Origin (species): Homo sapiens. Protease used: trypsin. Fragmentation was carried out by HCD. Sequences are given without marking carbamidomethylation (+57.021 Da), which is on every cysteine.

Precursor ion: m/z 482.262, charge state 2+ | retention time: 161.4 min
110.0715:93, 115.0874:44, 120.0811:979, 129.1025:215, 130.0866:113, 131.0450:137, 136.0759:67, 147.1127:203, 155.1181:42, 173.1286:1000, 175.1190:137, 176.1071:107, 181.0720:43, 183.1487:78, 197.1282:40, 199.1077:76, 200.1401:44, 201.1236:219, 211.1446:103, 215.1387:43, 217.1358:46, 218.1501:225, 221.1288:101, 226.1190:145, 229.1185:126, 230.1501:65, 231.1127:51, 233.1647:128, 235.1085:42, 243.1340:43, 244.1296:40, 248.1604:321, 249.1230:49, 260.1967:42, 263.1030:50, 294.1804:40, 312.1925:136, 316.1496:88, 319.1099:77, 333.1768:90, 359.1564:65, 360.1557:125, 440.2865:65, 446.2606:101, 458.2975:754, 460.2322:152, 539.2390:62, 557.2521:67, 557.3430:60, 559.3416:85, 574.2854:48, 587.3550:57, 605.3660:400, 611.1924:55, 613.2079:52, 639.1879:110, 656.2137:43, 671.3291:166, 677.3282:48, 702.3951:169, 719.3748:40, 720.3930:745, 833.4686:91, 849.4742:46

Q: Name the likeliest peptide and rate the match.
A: [Carbamyl]-SIDFPLTK
Chance of being right: 99%
Next best: none

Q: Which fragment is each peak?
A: immonium F = 120.0811 | y1-H2O = 129.1025 | y1-NH3 = 130.0866 | b1 = 131.0450 | y1 = 147.1127 | int(PL-CO) = 183.1487 | int(LT-H2O) = 197.1282 | int(ID-CO) = 201.1236 | int(PL) = 211.1446 | int(LT) = 215.1387 | b2-H2O = 226.1190 | int(ID) = 229.1185 | y2-H2O = 230.1501 | int(DF-CO) = 235.1085 | b2 = 244.1296 | y2 = 248.1604 | int(DF) = 263.1030 | y5-H2O++ = 294.1804 | int(PLT) = 312.1925 | b3 = 359.1564 | int(DFP) = 360.1557 | y4-H2O = 440.2865 | y4 = 458.2975 | y5-H2O = 587.3550 | y5 = 605.3660 | y6 = 720.3930

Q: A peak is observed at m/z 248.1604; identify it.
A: The signal at m/z 248.1604 corresponds to y2, namely the last 2 residues (TK), charge 1+.